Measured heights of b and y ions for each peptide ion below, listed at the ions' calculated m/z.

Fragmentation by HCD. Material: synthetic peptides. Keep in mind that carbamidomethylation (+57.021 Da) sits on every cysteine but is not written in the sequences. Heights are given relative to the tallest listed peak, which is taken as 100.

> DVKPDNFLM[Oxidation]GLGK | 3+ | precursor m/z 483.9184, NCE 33
147.113 : 41 "y1";
204.134 : 47 "y2";
215.103 : 18 "b2";
317.218 : 21 "y3";
374.240 : 36 "y4";
521.275 : 100 "y5";
634.359 : 50 "y6";
669.320 : 37 "b6";
816.389 : 32 "b7"

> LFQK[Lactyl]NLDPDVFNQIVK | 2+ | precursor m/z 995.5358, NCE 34
147.113 : 85 "y1";
246.181 : 17 "y2";
261.160 : 100 "b2";
389.218 : 41 "b3";
487.324 : 11 "y4";
589.334 : 34 "b4";
601.367 : 17 "y5";
748.435 : 28 "y6";
1059.583 : 92 "y9";
1174.610 : 32 "y10"

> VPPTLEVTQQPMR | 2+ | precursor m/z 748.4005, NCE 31
175.119 : 20 "y1";
197.128 : 18 "b2";
294.181 : 3 "b3";
395.229 : 1 "b4";
403.212 : 12 "y3";
508.313 : 1 "b5";
551.290 : 1 "y9++";
637.356 : 4 "b6";
650.340 : 10 "y11++";
659.329 : 3 "y5";
698.866 : 100 "y12++";
760.377 : 10 "y6";
859.445 : 6 "y7";
988.488 : 12 "y8";
1093.589 : 1 "b10";
1101.572 : 5 "y9";
1202.620 : 4 "y10";
1299.673 : 46 "y11";
1396.725 : 2 "y12"

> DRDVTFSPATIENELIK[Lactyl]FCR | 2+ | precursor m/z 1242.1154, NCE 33
175.119 : 85 "y1";
272.135 : 49 "b2";
387.162 : 100 "b3";
486.231 : 28 "b4";
587.278 : 10 "b5";
734.347 : 36 "b6";
788.368 : 39 "b14++";
821.379 : 39 "b7";
989.469 : 22 "b9";
1090.516 : 8 "b10";
1203.600 : 24 "b11";
1332.643 : 52 "b12";
1446.686 : 13 "b13";
1575.729 : 40 "b14";
1688.813 : 27 "b15";
1801.897 : 25 "b16"

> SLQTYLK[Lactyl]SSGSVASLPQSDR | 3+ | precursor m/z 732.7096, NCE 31
175.119 : 81 "y1";
201.123 : 22 "b2";
290.146 : 6 "y2";
301.648 : 35 "y5++";
329.182 : 21 "b3";
377.178 : 12 "y3";
430.230 : 11 "b4";
530.275 : 6 "y10++";
593.293 : 13 "b5";
602.289 : 100 "y5";
612.809 : 10 "b11++";
645.818 : 2 "y13++";
706.377 : 13 "b6";
715.373 : 29 "y6";
745.876 : 4 "y14++";
802.405 : 60 "y7";
802.418 : 60 "y15++";
873.442 : 63 "y8";
906.493 : 13 "b7";
910.475 : 1 "b17++";
972.511 : 11 "y9";
993.525 : 9 "b8";
1011.505 : 2 "b19++";
1059.543 : 12 "y10";
1080.557 : 68 "b9";
1116.564 : 10 "y11";
1137.579 : 1 "b10";
1203.596 : 4 "y12";
1290.628 : 11 "y13";
1490.745 : 1 "y14";
1603.829 : 1 "y15"